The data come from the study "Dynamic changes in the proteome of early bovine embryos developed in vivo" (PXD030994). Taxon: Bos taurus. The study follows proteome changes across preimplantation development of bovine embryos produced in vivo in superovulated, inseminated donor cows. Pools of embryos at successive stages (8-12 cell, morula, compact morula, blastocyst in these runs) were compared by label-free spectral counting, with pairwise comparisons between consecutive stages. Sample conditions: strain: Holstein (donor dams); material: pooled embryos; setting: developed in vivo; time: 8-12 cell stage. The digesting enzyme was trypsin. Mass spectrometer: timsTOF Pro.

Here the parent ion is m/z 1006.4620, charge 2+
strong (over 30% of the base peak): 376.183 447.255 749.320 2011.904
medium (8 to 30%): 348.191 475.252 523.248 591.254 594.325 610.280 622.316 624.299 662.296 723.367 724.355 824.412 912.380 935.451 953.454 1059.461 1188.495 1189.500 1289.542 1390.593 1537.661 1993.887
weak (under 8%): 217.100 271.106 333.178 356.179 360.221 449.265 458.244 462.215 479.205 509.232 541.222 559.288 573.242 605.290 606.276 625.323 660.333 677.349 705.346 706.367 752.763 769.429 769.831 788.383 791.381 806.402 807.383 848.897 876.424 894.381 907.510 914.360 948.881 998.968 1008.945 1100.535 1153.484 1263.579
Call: FDLVFTTEFYSAEEGEK (prob. 99%)
Modifications: none
Molecular formula: C93H130N18O32
Calculated mass: 2010.9099 Da
Precursor mass error: -0.2 ppm
Backbone bonds with an ion: 12 of 16
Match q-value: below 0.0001
Protein match: Retinoic acid receptor responder (Tazarotene induced) 1 (RARRES1, Q0P5D6)
Protein positions: 100-116
Peak labels: 2011.904 prec; 447.255 a4; 376.183 b3; 749.320 y7; 1059.461 y9; 475.252 b4; 723.367 b6; 662.296 y6; 1289.542 y11; 622.316 b5; 1537.661 y13; 591.254 y5; 1390.593 y12; 594.325 a5; 912.380 y8; 1189.500 y10 13C; 824.412 b7; 935.451 b8-H2O; 953.454 b8; 1188.495 y10; 348.191 a3; 705.346 b6-H2O; 462.215 y4; 806.402 b7-H2O; 333.178 y3; 541.222 TEFY internal; 1100.535 b9; 1263.579 b10; 573.242 y5-H2O; 894.381 y8-H2O